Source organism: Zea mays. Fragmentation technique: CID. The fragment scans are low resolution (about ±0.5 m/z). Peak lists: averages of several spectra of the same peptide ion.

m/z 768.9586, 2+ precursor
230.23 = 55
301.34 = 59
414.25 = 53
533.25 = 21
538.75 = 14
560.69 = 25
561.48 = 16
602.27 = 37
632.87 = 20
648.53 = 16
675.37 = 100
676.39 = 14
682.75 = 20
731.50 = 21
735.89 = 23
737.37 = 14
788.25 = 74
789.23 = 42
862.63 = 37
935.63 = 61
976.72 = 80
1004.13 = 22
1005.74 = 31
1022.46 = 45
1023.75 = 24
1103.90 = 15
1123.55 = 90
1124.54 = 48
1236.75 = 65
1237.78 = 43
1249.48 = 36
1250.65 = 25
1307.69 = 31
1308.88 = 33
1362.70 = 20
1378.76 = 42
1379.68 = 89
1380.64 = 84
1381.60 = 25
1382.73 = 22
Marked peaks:
m/z 602.27: y(5)
m/z 862.63: y(7)
m/z 976.72: y(8)
m/z 1123.55: y(9)
m/z 1236.75: y(10)
m/z 301.34: b(1)
m/z 414.25: b(2)
m/z 675.37: b(4)
m/z 788.25: b(5)
m/z 935.63: b(6)
m/z 1022.46: b(7)
m/z 1249.48: b(9)
m/z 1362.70: b(10)
m/z 731.50: y(6)-18
m/z 533.25: a(3)
m/z 676.39: b(4) 13C
m/z 789.23: b(5) 13C
m/z 1124.54: y(9) 13C
m/z 1237.78: y(10) 13C
m/z 1250.65: b(9) 13C
Rank 1: [TMT6plex]-ALFNLFSVQLR, probability 99%
Mods: a TMT 6/10/11-plex tag on the N-terminus
Elemental formula: C70[13C]4H118N17[15N]O17
Share of listed intensity explained: 61%
Order not shown by the fragments: V8-Q9